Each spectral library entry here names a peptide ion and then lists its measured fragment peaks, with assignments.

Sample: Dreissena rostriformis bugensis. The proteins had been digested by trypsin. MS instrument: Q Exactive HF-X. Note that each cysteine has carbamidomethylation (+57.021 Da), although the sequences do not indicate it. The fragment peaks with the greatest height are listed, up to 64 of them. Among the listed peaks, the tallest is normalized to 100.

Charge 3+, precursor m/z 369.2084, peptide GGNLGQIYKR
m/z 101.071: 7 (immonium Q)
m/z 103.055: 4
m/z 110.072: 25
m/z 115.050: 9 (b2)
m/z 120.081: 100
m/z 129.102: 22
m/z 130.087: 6
m/z 131.049: 3
m/z 136.076: 8 (immonium Y)
m/z 143.118: 9
m/z 147.113: 10
m/z 157.133: 3
m/z 165.102: 12
m/z 169.061: 3
m/z 172.072: 4
m/z 175.119: 21 (y1)
m/z 183.113: 6
m/z 186.088: 9
m/z 200.140: 8
m/z 210.025: 3
m/z 221.104: 3
m/z 227.066: 4
m/z 229.094: 5 (b3)
m/z 237.135: 4
m/z 240.135: 4
m/z 248.114: 4
m/z 249.098: 9
m/z 257.138: 3
m/z 266.124: 4
m/z 268.130: 4
m/z 285.132: 7
m/z 294.181: 12
m/z 296.509: 3
m/z 303.215: 4 (y2)
m/z 308.172: 4
m/z 319.844: 4
m/z 337.151: 7
m/z 345.209: 4
m/z 345.702: 7 (y5-NH3 2+)
m/z 355.162: 5
m/z 358.200: 4
m/z 375.236: 5
m/z 382.724: 13 (y6 2+)
m/z 396.166: 3
m/z 412.664: 41
m/z 431.241: 9
m/z 439.267: 5 (y7 2+)
m/z 462.194: 4
m/z 466.277: 18 (y3)
m/z 470.736: 3
m/z 471.229: 4
m/z 487.774: 9 (y8-NH3 2+)
m/z 497.717: 7
m/z 510.231: 3 (b6-NH3)
m/z 541.289: 6
m/z 542.273: 11
m/z 559.297: 6
m/z 579.361: 20 (y4)
m/z 687.261: 26
m/z 707.420: 5 (y5)
m/z 715.388: 3
m/z 747.417: 3 (y6-NH3)
m/z 764.440: 13 (y6)
m/z 824.320: 16
Posterior probability: 99%

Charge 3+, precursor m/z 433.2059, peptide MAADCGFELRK
m/z 101.071: 16
m/z 102.055: 15 (immonium E)
m/z 104.053: 100 (immonium M)
m/z 110.072: 71
m/z 115.087: 26 (AA-CO internal)
m/z 120.081: 86 (immonium F)
m/z 127.087: 11
m/z 129.102: 73 (y1-H2O)
m/z 130.069: 32
m/z 130.086: 24 (y1-NH3)
m/z 133.043: 29 (immonium C(cam))
m/z 133.060: 17
m/z 136.076: 46
m/z 141.066: 11
m/z 143.081: 20 (AA internal)
m/z 147.113: 42 (y1)
m/z 157.134: 20
m/z 159.076: 13 (AD-CO internal)
m/z 169.134: 11
m/z 175.090: 52 (a2)
m/z 175.118: 49
m/z 185.092: 18
m/z 185.165: 31
m/z 187.071: 16 (AD internal)
m/z 197.128: 18
m/z 201.123: 18
m/z 203.085: 18 (b2)
m/z 213.086: 12
m/z 215.139: 12
m/z 242.076: 11
m/z 251.114: 11
m/z 251.150: 14
m/z 258.108: 17 (AAD internal)
m/z 260.197: 11
m/z 276.065: 11 (DC internal)
m/z 288.202: 22
m/z 303.213: 13 (y2)
m/z 349.171: 10
m/z 376.192: 16
m/z 383.215: 23
m/z 389.244: 10
m/z 416.299: 32 (y3)
m/z 417.244: 14
m/z 421.261: 11
m/z 455.233: 37 (y7 2+)
m/z 496.299: 15
m/z 512.747: 24 (y8 2+)
m/z 515.330: 11
m/z 533.767: 11
m/z 545.343: 46 (y4)
m/z 548.265: 18 (y9 2+)
m/z 614.391: 12
m/z 621.333: 16
m/z 654.342: 13
m/z 691.337: 23
m/z 692.413: 29 (y5)
m/z 693.408: 11
m/z 717.430: 20
m/z 749.430: 75 (y6)
m/z 751.389: 16
m/z 765.406: 11
m/z 804.425: 10
m/z 909.462: 32 (y7)
m/z 1024.483: 22 (y8)
Posterior probability: 99%